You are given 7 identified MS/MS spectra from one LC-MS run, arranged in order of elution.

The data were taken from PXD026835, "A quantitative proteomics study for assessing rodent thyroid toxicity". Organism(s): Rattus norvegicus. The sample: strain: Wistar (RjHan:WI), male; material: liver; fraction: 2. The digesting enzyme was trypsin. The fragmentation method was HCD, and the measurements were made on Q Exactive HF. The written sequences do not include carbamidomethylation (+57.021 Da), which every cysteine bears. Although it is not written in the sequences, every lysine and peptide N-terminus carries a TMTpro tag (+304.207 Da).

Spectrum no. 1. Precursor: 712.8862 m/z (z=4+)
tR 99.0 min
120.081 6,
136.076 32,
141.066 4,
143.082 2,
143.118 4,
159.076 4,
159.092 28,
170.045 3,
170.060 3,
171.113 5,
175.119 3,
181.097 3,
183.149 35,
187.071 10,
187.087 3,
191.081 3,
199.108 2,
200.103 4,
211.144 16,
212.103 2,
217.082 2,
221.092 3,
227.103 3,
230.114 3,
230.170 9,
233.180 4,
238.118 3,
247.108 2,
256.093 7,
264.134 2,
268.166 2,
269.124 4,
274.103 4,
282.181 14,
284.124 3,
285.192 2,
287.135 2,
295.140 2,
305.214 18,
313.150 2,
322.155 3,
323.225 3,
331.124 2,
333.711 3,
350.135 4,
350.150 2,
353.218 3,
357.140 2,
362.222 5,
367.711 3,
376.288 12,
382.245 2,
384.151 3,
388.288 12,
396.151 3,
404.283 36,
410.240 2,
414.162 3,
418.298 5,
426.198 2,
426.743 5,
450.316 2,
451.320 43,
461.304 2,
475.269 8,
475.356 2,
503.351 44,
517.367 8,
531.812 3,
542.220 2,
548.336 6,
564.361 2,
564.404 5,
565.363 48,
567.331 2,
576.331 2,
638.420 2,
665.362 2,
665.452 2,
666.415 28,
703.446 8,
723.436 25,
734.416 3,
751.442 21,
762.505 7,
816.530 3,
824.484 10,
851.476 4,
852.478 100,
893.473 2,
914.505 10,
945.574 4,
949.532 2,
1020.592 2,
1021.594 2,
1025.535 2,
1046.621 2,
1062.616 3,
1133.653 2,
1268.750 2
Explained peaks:
m/z 136.076: immonium Y
m/z 141.066: int GT-H2O
m/z 143.082: int AA
m/z 143.118: int GL-CO
m/z 159.076: int GT
m/z 159.092: immonium W
m/z 171.113: int GL
m/z 183.149: int PI-CO
m/z 187.071: int GE
m/z 199.108: int EP-CO
m/z 200.103: int AAG
m/z 211.144: int PI
m/z 212.103: int TQ-H2O
m/z 217.082: int TD
m/z 221.092: int YG
m/z 227.103: int EP
m/z 230.114: int TQ
m/z 256.093: int GTD-H2O
m/z 269.124: int GTQ-H2O
m/z 274.103: int GTD
m/z 282.181: int PIA
m/z 284.124: int GEP
m/z 287.135: int GTQ
m/z 305.214: intact tag
m/z 322.155: int YW-CO
m/z 331.124: int GTDG
m/z 350.135: int YGE
m/z 350.150: int YW
m/z 353.218: int PIAA
m/z 367.711: y3-NH3(2+)
m/z 376.288: a1
m/z 404.283: b1
m/z 410.240: int PIAAG
m/z 451.320: y1
m/z 475.356: a2
m/z 503.351: b2
m/z 548.336: y2-NH3
m/z 565.363: y2
m/z 638.420: a3
m/z 666.415: b3
m/z 723.436: b4
m/z 734.416: y3-NH3
m/z 751.442: y3
m/z 824.484: a5
m/z 852.478: b5
m/z 914.505: y4
m/z 949.532: b6
m/z 1025.535: y5-NH3
m/z 1062.616: b7
m/z 1133.653: b8
Plausible peptides:
  VVYGEPIAAGLGTDGTQYWNK with an M+1 precursor: 0.99
Modified residues: only the fixed ones
Monoisotopic mass: 2846.5100 Da
Backbone bonds with an ion: 12 of 20
Measured neutral mass: 2847.516 Da (M+1 peak)
Order not fixed by the main ion series: A9-Q17

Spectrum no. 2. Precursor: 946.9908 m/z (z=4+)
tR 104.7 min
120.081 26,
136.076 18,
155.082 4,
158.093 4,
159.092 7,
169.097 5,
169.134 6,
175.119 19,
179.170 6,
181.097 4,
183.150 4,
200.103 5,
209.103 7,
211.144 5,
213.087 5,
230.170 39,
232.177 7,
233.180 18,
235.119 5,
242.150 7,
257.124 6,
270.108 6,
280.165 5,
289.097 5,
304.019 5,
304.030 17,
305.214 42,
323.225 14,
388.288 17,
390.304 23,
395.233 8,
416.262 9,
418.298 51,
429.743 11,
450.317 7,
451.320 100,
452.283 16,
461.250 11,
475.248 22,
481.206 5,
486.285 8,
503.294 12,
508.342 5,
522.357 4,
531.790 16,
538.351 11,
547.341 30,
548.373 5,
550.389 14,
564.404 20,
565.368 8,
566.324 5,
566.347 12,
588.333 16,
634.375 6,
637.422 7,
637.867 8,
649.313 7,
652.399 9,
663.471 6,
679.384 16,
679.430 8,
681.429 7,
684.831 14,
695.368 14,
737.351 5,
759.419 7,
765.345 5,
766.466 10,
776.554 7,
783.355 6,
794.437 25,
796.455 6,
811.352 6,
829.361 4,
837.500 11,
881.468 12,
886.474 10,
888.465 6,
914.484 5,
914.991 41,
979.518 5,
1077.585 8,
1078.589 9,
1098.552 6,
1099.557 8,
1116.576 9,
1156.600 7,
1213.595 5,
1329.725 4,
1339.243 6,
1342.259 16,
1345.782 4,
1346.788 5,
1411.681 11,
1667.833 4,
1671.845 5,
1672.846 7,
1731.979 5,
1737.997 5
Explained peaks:
m/z 120.081: immonium F
m/z 270.108: int PGD
m/z 305.214: intact tag
m/z 395.233: b4(2+)
m/z 451.320: y1
m/z 452.283: b1
m/z 475.248: b5(2+)
m/z 531.790: b6(2+)
m/z 565.368: b2
m/z 566.347: y2
m/z 588.333: b7(2+)
m/z 637.867: b8(2+)
m/z 652.399: b3
m/z 679.384: b9-H2O(2+)
m/z 679.430: y3
m/z 766.466: y4
m/z 837.500: y5
Plausible peptides:
  FLSHCLLVTLACHHPGDFTPAMHASLDK with an M+1 precursor: 0.90
Modified residues: only the fixed ones
Monoisotopic mass: 3782.9344 Da
Backbone bonds with an ion: 13 of 27
Measured neutral mass: 3783.934 Da (M+1 peak)
Order not fixed by the main ion series: T9-H23

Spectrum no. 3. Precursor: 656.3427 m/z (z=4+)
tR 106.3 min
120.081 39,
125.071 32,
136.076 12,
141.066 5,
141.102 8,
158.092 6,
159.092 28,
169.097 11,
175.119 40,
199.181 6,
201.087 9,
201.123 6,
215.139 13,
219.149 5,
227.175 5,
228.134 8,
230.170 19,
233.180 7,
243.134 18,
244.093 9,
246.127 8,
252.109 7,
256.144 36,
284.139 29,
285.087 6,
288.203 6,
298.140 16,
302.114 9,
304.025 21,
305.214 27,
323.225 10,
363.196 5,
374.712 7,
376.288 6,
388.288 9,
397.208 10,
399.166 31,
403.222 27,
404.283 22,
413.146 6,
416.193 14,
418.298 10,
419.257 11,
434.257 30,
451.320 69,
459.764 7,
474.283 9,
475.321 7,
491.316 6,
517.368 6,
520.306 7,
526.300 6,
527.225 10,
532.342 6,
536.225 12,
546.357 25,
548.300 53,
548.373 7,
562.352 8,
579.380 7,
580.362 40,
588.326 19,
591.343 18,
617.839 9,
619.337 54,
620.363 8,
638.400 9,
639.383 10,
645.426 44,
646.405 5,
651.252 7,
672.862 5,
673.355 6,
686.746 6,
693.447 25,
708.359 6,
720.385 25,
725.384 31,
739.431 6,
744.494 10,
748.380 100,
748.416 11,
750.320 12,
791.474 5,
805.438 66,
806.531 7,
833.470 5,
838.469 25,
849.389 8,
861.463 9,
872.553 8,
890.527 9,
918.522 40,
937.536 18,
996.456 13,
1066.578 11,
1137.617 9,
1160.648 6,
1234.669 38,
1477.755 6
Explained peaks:
m/z 158.092: y1-NH3
m/z 159.092: immonium W
m/z 175.119: y1
m/z 288.203: y2
m/z 298.140: int PAE
m/z 305.214: intact tag
m/z 363.196: y5(2+)
m/z 397.208: int PAEV
m/z 399.166: int PWD
m/z 434.257: b1
m/z 474.283: y3
m/z 520.306: a2
m/z 527.225: int PWDQ
m/z 548.300: b2
m/z 588.326: y4
m/z 591.343: a3
m/z 617.839: y10(2+)
m/z 619.337: b3
m/z 672.862: y11-H2O(2+)
m/z 673.355: y11-NH3(2+)
m/z 708.359: y5-NH3
m/z 720.385: a4
m/z 725.384: y5
m/z 748.380: b4
m/z 833.470: a5
m/z 838.469: y6
m/z 861.463: b5
m/z 937.536: y7
m/z 1066.578: y8
m/z 1137.617: y9
m/z 1234.669: y10
m/z 1477.755: y12
Plausible peptides:
  ENAEIPWDQPAEVLHNWIR with an M+1 precursor: 0.99
Modified residues: only the fixed ones
Monoisotopic mass: 2620.3359 Da
Backbone bonds with an ion: 16 of 18
Measured neutral mass: 2621.342 Da (M+1 peak)
Order not fixed by the main ion series: P6-W7, D8-Q9

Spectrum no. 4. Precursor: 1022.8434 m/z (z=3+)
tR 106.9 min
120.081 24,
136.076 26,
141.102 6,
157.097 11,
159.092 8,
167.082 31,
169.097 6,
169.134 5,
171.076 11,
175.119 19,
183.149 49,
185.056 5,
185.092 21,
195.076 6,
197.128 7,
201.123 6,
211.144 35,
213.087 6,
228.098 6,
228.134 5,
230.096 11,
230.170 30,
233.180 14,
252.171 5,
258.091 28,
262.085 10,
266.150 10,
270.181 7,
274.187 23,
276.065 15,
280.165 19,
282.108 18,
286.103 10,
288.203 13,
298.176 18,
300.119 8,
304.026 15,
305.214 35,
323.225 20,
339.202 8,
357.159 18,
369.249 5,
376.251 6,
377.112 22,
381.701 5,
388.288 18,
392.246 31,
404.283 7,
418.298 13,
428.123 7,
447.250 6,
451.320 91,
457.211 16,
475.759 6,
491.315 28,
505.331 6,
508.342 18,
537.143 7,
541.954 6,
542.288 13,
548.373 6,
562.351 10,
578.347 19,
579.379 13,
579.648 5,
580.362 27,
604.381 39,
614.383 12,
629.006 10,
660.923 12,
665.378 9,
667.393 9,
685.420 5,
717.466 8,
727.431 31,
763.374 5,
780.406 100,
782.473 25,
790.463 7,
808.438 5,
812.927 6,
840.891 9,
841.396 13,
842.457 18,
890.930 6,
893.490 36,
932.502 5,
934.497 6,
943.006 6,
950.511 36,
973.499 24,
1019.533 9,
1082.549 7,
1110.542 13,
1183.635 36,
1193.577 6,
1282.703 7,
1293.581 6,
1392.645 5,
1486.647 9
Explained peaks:
m/z 120.081: immonium F
m/z 280.165: int PSI-H2O
m/z 282.108: int DPS-H2O
m/z 298.176: int PSI
m/z 300.119: int DPS
m/z 305.214: intact tag
m/z 377.112: int TCD
m/z 392.246: b1
m/z 451.320: y1
m/z 457.211: int PIMD
m/z 491.315: b2
m/z 537.143: int CTCD
m/z 562.351: y2-H2O
m/z 578.347: b3
m/z 580.362: y2
m/z 665.378: b4
m/z 727.431: y3
m/z 780.406: b5
m/z 842.457: y4
m/z 893.490: b6
m/z 932.502: b7-H2O
m/z 950.511: b7
m/z 973.499: y5
m/z 1082.549: a8
m/z 1110.542: b8
m/z 1183.635: y7
m/z 1193.577: b9-H2O
m/z 1282.703: y8
m/z 1486.647: b11
Plausible peptides:
  SVSSDLGCTCDPSIVPIMDFEK with an M+1 precursor: 0.99
Modified residues: only the fixed ones
Monoisotopic mass: 3064.5052 Da
Backbone bonds with an ion: 16 of 21
Measured neutral mass: 3065.508 Da (M+1 peak)
Order not fixed by the main ion series: T9-D11, P12-I14, P16-I17

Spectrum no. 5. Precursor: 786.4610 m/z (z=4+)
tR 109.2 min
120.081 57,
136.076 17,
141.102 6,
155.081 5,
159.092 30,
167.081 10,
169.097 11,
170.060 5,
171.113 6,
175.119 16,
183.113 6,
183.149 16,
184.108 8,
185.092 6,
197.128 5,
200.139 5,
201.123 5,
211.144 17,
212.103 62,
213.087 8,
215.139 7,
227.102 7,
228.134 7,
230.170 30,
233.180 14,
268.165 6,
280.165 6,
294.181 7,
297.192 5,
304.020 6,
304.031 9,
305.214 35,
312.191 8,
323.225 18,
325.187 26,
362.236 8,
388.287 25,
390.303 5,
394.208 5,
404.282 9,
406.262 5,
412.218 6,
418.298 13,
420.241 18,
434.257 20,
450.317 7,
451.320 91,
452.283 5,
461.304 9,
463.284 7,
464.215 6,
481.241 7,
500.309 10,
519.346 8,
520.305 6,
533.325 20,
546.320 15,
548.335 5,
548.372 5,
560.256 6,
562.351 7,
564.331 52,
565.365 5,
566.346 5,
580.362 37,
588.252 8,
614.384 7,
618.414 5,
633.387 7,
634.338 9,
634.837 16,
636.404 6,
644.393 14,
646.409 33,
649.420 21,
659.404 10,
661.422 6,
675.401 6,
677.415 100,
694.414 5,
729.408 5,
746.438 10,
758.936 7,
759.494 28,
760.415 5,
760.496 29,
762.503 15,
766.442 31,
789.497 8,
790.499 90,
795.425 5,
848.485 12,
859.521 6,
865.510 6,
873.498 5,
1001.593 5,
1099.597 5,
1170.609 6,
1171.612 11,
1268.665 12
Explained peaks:
m/z 159.092: immonium W
m/z 305.214: intact tag
m/z 325.187: int IPN
m/z 362.236: b1
m/z 412.218: int PNLS
m/z 451.320: y1
m/z 463.284: b2
m/z 546.320: b3-H2O
m/z 562.351: y2-H2O
m/z 564.331: b3
m/z 580.362: y2
m/z 649.420: a4
m/z 659.404: b4-H2O
m/z 661.422: int LKD
m/z 677.415: b4
m/z 762.503: a5
m/z 766.442: y3
m/z 790.499: b5
m/z 848.485: y4-NH3
m/z 865.510: y4
m/z 1001.593: b7
Plausible peptides:
  GTTLIPNLSSVLKDETVWEK: 0.99
Modified residues: only the fixed ones
Monoisotopic mass: 3141.8107 Da
Backbone bonds with an ion: 10 of 19
Measured neutral mass: 3141.815 Da
Order not fixed by the main ion series: P6-N7, L8-T16

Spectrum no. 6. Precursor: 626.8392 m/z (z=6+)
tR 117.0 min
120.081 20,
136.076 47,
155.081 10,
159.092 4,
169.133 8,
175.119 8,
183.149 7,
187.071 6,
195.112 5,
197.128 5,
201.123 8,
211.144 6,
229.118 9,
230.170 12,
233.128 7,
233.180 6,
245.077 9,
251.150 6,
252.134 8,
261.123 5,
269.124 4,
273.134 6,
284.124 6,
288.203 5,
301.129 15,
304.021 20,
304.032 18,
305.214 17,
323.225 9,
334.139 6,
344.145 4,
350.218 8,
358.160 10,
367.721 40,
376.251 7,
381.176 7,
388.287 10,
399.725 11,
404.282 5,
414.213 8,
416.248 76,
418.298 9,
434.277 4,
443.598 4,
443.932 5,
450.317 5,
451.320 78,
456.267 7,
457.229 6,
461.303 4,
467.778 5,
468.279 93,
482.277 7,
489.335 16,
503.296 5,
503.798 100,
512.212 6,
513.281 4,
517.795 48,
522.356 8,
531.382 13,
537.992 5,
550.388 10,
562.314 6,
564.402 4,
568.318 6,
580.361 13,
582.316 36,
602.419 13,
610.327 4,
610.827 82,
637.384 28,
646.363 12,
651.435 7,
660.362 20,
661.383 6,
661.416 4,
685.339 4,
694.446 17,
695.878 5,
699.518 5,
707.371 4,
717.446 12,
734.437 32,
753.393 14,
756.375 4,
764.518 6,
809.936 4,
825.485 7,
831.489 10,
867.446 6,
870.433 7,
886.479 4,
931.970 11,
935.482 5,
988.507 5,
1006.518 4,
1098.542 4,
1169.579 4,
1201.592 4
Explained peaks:
m/z 136.076: immonium Y
m/z 252.134: int PPG
m/z 284.124: int PGE
m/z 305.214: intact tag
m/z 344.145: int DLD
m/z 350.218: int VLH
m/z 358.160: int LDE
m/z 367.721: y4(2+)
m/z 376.251: b1
m/z 381.176: int PPGE
m/z 414.213: int LHY
m/z 416.248: y5(2+)
m/z 451.320: y1
m/z 457.229: int DEIV
m/z 489.335: b2
m/z 513.281: int VLHY
m/z 580.361: y2
m/z 602.419: b3
m/z 637.384: y3
m/z 717.446: b4
m/z 734.437: y4
m/z 831.489: y5
Plausible peptides:
  ALIDM[+15.9949]YAEGVADLDEIVLHYPYIPPGEK: 0.85
Modified residues: oxidation on M5
Monoisotopic mass: 3754.9665 Da
Backbone bonds with an ion: 9 of 27
Measured neutral mass: 3754.992 Da
Order not fixed by the main ion series: M5-I23

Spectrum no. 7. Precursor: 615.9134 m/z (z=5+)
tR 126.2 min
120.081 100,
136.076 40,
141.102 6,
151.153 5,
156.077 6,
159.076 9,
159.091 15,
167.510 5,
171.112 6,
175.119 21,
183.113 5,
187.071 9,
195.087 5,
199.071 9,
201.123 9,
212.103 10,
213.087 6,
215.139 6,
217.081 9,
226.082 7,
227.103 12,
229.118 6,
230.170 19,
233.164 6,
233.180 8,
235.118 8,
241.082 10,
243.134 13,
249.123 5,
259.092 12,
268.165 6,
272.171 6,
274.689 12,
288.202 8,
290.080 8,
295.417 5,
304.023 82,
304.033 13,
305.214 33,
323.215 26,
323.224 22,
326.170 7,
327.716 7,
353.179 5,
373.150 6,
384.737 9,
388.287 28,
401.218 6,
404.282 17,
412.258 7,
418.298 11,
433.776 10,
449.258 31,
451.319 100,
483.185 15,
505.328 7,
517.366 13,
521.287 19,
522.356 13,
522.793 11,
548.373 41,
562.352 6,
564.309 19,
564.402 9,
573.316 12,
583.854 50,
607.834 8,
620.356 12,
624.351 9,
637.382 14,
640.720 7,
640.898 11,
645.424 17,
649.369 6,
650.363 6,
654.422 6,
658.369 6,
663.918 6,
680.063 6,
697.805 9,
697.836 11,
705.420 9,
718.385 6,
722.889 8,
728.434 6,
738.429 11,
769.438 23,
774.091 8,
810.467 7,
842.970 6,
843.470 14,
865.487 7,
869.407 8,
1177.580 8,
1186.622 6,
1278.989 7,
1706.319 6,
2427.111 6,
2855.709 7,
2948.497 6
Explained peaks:
m/z 120.081: immonium F
m/z 305.214: intact tag
m/z 327.716: b3(2+)
m/z 384.737: b4(2+)
m/z 404.282: b1
m/z 449.258: b5(2+)
m/z 451.319: y1
m/z 517.366: b2
m/z 522.793: b6(2+)
m/z 562.352: y2-H2O
m/z 564.309: b7-H2O(2+)
m/z 573.316: b7(2+)
m/z 620.356: y3-NH3
m/z 637.382: y3
m/z 649.369: b9-H2O(2+)
m/z 654.422: b3
m/z 658.369: b9(2+)
m/z 722.889: b10(2+)
m/z 738.429: y4
Plausible peptides:
  VIHNEFTLGEECELETMTGEK with an M+1 precursor: 0.99
Modified residues: only the fixed ones
Monoisotopic mass: 3073.5233 Da
Backbone bonds with an ion: 12 of 20
Measured neutral mass: 3074.531 Da (M+1 peak)
Order not fixed by the main ion series: L8-G9, E11-M17, G19-E20